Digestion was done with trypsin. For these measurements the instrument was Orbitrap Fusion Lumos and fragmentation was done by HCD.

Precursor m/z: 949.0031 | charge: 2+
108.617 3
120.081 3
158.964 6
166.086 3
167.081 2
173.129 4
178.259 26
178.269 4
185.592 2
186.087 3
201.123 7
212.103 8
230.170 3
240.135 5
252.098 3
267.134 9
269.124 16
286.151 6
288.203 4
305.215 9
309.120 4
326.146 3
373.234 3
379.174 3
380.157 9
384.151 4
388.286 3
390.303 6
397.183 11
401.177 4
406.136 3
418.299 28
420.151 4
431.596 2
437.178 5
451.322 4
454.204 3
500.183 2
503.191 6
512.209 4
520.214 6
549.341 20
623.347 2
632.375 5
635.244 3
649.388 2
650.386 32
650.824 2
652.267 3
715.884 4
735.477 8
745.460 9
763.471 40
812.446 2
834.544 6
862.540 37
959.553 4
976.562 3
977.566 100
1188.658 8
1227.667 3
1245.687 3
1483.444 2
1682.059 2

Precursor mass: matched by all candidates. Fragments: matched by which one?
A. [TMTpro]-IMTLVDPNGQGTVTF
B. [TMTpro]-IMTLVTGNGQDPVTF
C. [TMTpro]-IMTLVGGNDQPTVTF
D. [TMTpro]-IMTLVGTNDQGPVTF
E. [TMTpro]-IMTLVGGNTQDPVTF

The answer is A.

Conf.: good, 90%
Ions assigned: 120.081 -> F immonium, 166.086 -> y(1), 173.129 -> int TV-CO, 186.087 -> int GQ, 201.123 -> int TV, 212.103 -> int PN, 267.134 -> y(2), 269.124 -> int PNG, 305.215 -> whole tag, 384.151 -> int DPNG, 390.303 -> a(1), 397.183 -> int PNGQ, 418.299 -> b(1), 454.204 -> int PNGQG, 549.341 -> b(2), 632.375 -> b(3)-H2O, 650.386 -> b(3), 735.477 -> a(4), 745.460 -> b(4)-H2O, 763.471 -> b(4), 834.544 -> a(5), 862.540 -> b(5), 959.553 -> b(6)-H2O, 977.566 -> b(6), 1188.658 -> b(8), 1227.667 -> b(9)-H2O, 1245.687 -> b(9)